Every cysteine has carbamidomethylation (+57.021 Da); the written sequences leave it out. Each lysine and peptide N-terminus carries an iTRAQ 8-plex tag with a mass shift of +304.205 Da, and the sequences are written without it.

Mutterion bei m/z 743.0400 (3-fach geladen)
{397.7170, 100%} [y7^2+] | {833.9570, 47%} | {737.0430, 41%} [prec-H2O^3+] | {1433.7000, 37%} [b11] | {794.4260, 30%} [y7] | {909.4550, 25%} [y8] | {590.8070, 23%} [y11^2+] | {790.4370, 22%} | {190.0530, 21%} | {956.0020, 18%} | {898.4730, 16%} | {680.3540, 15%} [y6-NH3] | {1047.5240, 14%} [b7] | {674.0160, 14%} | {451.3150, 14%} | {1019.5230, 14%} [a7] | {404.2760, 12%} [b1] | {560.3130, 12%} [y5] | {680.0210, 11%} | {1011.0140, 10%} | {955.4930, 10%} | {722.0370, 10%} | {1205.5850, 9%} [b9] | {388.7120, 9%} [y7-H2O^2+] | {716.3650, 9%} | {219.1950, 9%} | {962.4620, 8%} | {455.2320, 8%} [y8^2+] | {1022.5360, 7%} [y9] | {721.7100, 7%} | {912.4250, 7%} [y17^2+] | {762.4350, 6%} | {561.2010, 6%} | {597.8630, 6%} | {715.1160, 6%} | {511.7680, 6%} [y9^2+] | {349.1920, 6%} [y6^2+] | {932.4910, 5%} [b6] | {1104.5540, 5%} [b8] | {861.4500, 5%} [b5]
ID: VLDNDADGTIDPHTGLNR (probable, 90%)
Modified residues: only the fixed ones
Calculated monoisotopic mass: 2226.1183 Da
Explained intensity: 61%
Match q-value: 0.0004
Observed mass: 2226.098 Da
Order not shown by the fragments: L2-D5, T14-R18

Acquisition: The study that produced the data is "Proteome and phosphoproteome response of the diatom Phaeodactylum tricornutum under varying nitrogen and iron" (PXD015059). Sample from Phaeodactylum tricornutum. Recorded for this sample: material: cells. Digest: trypsin. Recorded on LTQ Orbitrap Velos.